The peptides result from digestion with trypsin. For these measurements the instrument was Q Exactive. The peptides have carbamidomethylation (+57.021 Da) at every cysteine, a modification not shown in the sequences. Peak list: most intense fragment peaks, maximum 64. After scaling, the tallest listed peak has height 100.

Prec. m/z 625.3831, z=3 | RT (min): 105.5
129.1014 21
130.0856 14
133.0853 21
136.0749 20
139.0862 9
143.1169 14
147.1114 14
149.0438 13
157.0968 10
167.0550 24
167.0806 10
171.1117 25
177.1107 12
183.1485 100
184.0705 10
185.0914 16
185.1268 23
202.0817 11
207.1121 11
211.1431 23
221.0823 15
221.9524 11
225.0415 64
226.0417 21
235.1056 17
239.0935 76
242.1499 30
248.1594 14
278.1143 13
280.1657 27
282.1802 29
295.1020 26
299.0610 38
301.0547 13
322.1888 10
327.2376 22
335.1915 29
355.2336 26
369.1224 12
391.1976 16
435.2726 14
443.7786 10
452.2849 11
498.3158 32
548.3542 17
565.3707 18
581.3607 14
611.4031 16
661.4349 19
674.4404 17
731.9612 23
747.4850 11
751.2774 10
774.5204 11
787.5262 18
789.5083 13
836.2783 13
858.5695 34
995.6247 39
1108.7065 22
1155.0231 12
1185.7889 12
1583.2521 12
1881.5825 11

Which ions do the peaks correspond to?
147.11 → y1
248.16 → y2
335.19 → y3
674.44 → y6
787.53 → y7
858.57 → y8
995.62 → y9
498.32 → y9++
1108.71 → y10
611.40 → y11++
731.96 → y14++
202.08 → b3
129.10 → y1-H2O
130.09 → y1-NH3
184.07 → b3-H2O
242.15 → internal-AVA
282.18 → internal-PIA
322.19 → internal-IHA
355.23 → internal-IAVA
435.27 → internal-AIIH
452.28 → internal-PIAVA
565.37 → internal-PIAVAI

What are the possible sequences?
GGSPIAVAIIHALLLLSTK, probability 99%

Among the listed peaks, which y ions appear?
y1, y2, y3, y6, y7, y8, y9, y10, y11 and y14.

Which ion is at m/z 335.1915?
At m/z 335.1915 the ion is y3, which denotes the last 3 residues (STK), charge 1+.